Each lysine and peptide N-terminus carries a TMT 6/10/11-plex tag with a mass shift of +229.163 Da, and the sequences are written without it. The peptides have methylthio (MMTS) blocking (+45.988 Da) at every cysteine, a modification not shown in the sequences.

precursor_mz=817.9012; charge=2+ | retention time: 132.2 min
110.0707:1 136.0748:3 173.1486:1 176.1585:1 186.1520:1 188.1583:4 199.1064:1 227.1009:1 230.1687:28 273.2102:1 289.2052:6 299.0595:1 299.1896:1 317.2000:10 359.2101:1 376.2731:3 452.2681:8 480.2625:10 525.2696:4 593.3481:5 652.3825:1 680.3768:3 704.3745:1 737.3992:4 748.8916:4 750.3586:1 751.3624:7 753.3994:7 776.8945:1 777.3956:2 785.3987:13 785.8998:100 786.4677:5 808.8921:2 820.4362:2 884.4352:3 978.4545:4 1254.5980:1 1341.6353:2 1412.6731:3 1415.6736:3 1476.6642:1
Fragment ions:
| m/z | ion |
|---|---|
| 376.2731 | y1 +K |
| 525.2696 | y2 +C |
| 751.3624 | y4 +PE |
| 317.2000 | b1 +S |
| 480.2625 | b2 +Y |
| 593.3481 | b3 +L |
| 680.3768 | b4 +S |
| 737.3992 | b5 +G |
| 884.4352 | b6 +M(+15.99) |
| 978.4545 | y7-CH4SO |
| 1254.5980 | y9-CH4SO |
| 820.4362 | b6-CH4SO |
| 289.2052 | a1 |
| 452.2681 | a2 |
| 652.3825 | a4 |
| 785.8998 | parent-CH4SO 2+ |
| 808.8921 | parent-H2O 2+ |
| 136.0748 | immonium Y |
| 230.1687 | cleaved tag |
What it could be:
- SYLSGM(+15.99)PECK (prob. 99%)
Mods: oxidation on M6
Calculated mass: 1633.7920 Da
Explained intensity: 77%
Backbone bonds with an ion: 8 of 9
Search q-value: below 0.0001
Measured neutral mass: 1633.788 Da
Stretches of unproven order: P7-E8

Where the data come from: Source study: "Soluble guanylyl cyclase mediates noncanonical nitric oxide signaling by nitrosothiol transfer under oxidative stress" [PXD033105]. The study's record names Mus musculus and Rattus norvegicus. Protein cleavage by trypsin. Instrument for these spectra: Q Exactive HF.